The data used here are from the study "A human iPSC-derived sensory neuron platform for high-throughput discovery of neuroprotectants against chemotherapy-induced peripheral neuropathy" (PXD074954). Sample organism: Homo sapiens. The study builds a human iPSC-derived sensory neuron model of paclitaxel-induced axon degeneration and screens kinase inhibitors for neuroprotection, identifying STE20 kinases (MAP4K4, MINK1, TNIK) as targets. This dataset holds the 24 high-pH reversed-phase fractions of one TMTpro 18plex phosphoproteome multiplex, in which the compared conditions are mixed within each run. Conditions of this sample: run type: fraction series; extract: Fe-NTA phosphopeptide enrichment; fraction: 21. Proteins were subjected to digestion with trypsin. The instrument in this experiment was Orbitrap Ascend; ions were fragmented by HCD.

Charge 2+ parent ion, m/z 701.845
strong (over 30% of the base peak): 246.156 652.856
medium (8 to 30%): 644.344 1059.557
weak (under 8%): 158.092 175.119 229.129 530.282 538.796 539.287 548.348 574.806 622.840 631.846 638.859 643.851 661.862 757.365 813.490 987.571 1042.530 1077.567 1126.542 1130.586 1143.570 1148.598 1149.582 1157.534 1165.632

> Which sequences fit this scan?
#1 (+304.21)-SRPVS(+79.97)MDAR 98%

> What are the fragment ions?
| m/z | ion |
|---|---|
| 175.119 | y_1 |
| 246.156 | y_2 |
| 548.348 | b_2 |
| 1157.534 | b_7 |
| 158.092 | y_1-NH3 |
| 229.129 | y_2-NH3 |
| 757.365 | y_7-H3PO4 |
| 813.490 | b_5-H3PO4 |
| 1059.557 | b_7-H3PO4 |
| 530.282 | b_7-H3PO4++ |
| 1130.586 | b_8-H3PO4 |
| 652.856 | precursor-H3PO4++ |

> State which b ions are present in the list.
b2 and b7.

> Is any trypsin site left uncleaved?
The peptide contains none.

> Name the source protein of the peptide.
Serine/threonine-protein kinase 10 (STK10, O94804), residues 413 to 421.